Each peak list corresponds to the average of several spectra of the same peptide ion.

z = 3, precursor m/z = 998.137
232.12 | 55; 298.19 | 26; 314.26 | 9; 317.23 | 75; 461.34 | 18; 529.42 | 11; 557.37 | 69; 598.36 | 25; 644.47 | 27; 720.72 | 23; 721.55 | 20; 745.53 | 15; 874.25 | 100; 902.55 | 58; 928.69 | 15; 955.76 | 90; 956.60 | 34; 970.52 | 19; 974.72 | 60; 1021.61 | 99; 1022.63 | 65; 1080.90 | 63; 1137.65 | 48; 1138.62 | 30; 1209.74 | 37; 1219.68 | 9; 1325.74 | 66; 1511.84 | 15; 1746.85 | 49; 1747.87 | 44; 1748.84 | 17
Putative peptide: SSGIPYEVHIYPGC(cam)SHAFMNTSPEALK [high, 90%]
Modified residues: carbamidomethylation on C14
Order not shown by the fragments: S1-G3, I4-V8, P12-A17, F18-N20, P23-K27
Ions assigned: 557.37 [y5], 644.47 [y6], 745.53 [y7], 1137.65 [y10], 1746.85 [y16], 874.25 [y16(2+)], 955.76 [y17(2+)], 1080.90 [y19(2+)], 720.72 [y19(3+)], 232.12 [b3], 970.52 [b9], 928.69 [b17(2+)], 314.26 [y3-17], 1325.74 [b12-18], 1209.74 [b22-18(2+)], 317.23 [a4], 1138.62 [y10 iso1], 1747.87 [y16 iso1]

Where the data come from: Sample: Zea mays. Fragmentation was carried out by HCD. Low-resolution MS/MS; allow 0.5 m/z on fragment masses.